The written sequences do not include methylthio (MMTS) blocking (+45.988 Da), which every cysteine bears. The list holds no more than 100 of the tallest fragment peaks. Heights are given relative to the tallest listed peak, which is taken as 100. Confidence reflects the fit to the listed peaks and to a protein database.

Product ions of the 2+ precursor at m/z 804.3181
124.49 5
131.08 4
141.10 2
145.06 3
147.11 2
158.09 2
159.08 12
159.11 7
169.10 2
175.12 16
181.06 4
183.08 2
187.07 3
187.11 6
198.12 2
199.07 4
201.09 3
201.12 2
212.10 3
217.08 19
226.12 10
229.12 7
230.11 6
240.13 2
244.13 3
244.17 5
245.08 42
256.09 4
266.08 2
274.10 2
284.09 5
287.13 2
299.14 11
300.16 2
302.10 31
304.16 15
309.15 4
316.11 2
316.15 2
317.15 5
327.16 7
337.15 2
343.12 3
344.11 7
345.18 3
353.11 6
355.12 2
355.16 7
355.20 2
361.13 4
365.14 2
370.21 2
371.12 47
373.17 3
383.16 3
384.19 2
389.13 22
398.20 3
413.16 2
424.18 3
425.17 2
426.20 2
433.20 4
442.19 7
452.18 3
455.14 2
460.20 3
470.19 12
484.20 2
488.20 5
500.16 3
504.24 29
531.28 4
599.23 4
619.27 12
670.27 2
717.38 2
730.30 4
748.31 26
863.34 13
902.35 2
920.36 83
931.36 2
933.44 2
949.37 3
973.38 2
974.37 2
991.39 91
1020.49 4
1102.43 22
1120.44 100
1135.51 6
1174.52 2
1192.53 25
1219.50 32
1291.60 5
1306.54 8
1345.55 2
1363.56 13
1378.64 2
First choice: DEGSVEAGDEDAEER [99%]
Molecular formula: C61H94N18O33
Theoretical neutral mass: 1606.6231 Da
Error: -0.9 ppm
Share of listed intensity explained: 79%
Bond coverage: 13 of 14
Specificity: one end was not made by the enzyme
Order taken from the database: D1-E2
Fragment matches: internal GS 145.06, y(1)-NH3 158.09, internal EG-CO 159.08, internal SV-CO 159.11, internal SV-H2O 169.10, y(1) 175.12, internal EA-H2O 183.08, internal EG 187.07, internal SV 187.11, internal EA 201.09, internal VE-CO 201.12, a(2) 217.08, internal GSV-H2O 226.12, internal VE 229.12, internal GSV 244.13, b(2) 245.08, a(3) 274.10, b(3)-H2O 284.09, y(2)-NH3 287.13, internal VEA 300.16, b(3) 302.10, y(2) 304.16, internal EDA 316.11, internal SVE 316.15, a(4) 361.13, b(4)-H2O 371.12, internal EGSV 373.17, b(4) 389.13, y(3) 433.20, a(5) 460.20, b(5)-H2O 470.19, b(5) 488.20, y(4) 504.24, b(6)-H2O 599.23, y(5) 619.27, b(7)-H2O 670.27, y(6)-H2O 730.30, y(6) 748.31, y(7) 863.34, y(8)-H2O 902.35, y(8) 920.36, y(9)-H2O 973.38, y(9)-NH3 974.37, y(9) 991.39, y(10)-H2O 1102.43, y(10) 1120.44, y(11) 1219.50, y(12) 1306.54, y(13)-H2O 1345.55, y(13) 1363.56

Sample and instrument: Derived from Marchantia polymorpha. Proteolysis was carried out with trypsin. Run on Orbitrap Exploris 480, fragmented with HCD.